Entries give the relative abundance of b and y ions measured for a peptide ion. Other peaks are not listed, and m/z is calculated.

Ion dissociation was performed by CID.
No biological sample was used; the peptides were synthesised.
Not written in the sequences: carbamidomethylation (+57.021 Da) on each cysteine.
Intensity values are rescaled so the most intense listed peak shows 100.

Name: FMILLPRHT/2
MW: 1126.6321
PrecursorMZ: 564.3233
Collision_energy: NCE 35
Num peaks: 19
257.124 2 y2
279.116 31 b2
312.185 2 y5^2
368.727 2 y6^2
392.200 30 b3
413.226 4 y3
425.269 27 y7^2
436.265 4 b7^2
490.789 12 y8^2
505.284 53 b4
510.278 100 y4
618.368 25 b5
623.362 42 y5
715.421 2 b6
736.446 48 y6
849.531 25 y7
871.522 5 b7
980.571 2 y8
1008.581 1 b8

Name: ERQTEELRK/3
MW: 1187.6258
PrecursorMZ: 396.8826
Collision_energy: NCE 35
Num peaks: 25
143.579 1 b2^2
147.113 12 y1
152.111 1 y2^2
208.653 9 y3^2
258.132 10 b4^2
273.174 24 y4^2
286.151 5 b2
303.214 7 y2
322.654 8 b5^2
337.695 7 y5^2
387.175 63 b6^2
388.219 100 y6^2
414.210 7 b3
416.298 37 y3
443.717 5 b7^2
452.248 19 y7^2
515.257 15 b4
521.767 21 b8^2
530.299 16 y8^2
545.341 42 y4
644.300 17 b5
674.383 6 y5
773.342 5 b6
775.431 1 y6
886.427 1 b7

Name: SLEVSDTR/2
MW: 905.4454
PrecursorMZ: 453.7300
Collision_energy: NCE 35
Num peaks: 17
175.119 2 y1
201.123 43 b2
239.616 1 y4^2
276.167 12 y2
289.151 1 y5^2
330.166 19 b3
353.672 8 y6^2
391.194 8 y3
410.214 2 y7^2
429.234 22 b4
478.226 35 y4
516.266 4 b5
577.294 39 y5
631.293 7 b6
706.337 100 y6
732.341 1 b7
819.421 2 y7

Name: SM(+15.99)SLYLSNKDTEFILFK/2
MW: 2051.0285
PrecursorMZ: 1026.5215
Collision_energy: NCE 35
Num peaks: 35
294.181 14 y2
322.107 7 b3
407.265 66 y3
435.191 17 b4
520.349 25 y4
578.271 1 b10^2
598.254 19 b5
628.795 2 b11^2
667.418 53 y5
671.356 21 y11^2
693.316 30 b12^2
711.338 15 b6
766.851 23 b13^2
796.460 12 y6
798.370 16 b7
809.430 63 y13^2
823.393 59 b14^2
879.935 34 b15^2
897.508 75 y7
912.413 33 b8
953.469 35 b16^2
1012.535 67 y8
1040.508 3 b9
1140.630 21 y9
1155.535 26 b10
1254.673 25 y10
1256.583 39 b11
1341.705 100 y11
1385.625 20 b12
1454.789 29 y12
1532.694 10 b13
1617.852 16 y13
1645.778 10 b14
1730.936 3 y14
1758.862 6 b15